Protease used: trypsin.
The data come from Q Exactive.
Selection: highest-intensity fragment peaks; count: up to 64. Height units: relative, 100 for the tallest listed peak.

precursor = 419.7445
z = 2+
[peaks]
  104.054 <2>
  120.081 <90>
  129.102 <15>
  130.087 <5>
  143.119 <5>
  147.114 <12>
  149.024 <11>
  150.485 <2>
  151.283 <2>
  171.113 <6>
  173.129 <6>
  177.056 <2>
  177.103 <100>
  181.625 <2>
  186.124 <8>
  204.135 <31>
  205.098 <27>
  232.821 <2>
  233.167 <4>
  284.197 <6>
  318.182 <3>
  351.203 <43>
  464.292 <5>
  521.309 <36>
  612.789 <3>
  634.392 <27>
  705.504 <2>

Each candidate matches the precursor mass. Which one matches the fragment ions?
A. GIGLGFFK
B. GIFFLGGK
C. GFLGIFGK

Answer: C, GFLGIFGK. Count of matched b and y ions: 2 for A, 5 for B and 8 for C.

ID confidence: 99%
Annotation: {"a2": 177.10, "immonium F": 120.08, "y3": 351.20, "y5": 521.31, "y2": 204.14, "b2": 205.10, "y6": 634.39, "y1-H2O": 129.10, "y1": 147.11, "y2-H2O": 186.12, "internal LG": 171.11, "internal LGI": 284.20, "y4": 464.29, "y1-NH3": 130.09, "internal LG-CO": 143.12, "b3": 318.18}